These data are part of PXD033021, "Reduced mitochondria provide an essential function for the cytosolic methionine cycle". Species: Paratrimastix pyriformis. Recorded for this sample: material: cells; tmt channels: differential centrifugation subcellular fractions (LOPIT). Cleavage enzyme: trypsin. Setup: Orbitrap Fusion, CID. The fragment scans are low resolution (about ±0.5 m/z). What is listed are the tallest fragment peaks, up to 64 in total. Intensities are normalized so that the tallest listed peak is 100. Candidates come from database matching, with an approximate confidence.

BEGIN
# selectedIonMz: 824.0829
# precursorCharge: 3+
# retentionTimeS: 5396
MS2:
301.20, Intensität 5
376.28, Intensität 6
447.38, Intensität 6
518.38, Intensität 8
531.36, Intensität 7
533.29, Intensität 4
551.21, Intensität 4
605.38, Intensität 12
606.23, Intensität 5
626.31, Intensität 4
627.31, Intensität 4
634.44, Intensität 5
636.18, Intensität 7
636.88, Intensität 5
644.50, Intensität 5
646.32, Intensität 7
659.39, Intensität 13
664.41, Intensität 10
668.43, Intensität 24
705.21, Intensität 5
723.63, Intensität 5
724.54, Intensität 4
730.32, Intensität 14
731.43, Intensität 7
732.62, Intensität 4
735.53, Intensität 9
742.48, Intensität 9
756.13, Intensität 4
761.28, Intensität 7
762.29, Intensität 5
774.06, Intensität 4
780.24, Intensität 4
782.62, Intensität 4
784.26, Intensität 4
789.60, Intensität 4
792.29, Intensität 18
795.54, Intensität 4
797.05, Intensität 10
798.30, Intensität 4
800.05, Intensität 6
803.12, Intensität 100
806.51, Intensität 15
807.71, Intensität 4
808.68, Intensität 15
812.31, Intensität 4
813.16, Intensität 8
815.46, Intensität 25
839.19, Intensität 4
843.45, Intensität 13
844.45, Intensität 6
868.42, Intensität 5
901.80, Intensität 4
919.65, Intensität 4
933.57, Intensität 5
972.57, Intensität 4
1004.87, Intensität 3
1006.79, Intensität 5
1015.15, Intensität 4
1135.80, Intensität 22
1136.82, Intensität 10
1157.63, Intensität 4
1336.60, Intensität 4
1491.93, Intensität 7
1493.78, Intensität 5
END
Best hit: (tmt)-NVTADIYEPSDM(ox)FHSAAK(tmt) - 99%
Molecular formula: C103[13C]8H170N24[15N]2O35S | Precursor mass error: +0.7 ppm | Share of listed intensity explained: 27% | Backbone bonds with an ion: 8 of 17 | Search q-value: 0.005 | Species: Paratrimastix pyriformis
Fragment annotation: 376.28 (y1), 447.38 (y2), 518.38 (y3), 605.38 (y4), 606.23 (y4 iso1), 659.39 (y10-H2O^2), 668.43 (y10^2), 730.32 (b5), 731.43 (b5 iso1), 742.48 (y5), 815.46 (a6), 843.45 (b6), 844.45 (b6 iso1), 933.57 (b14^2)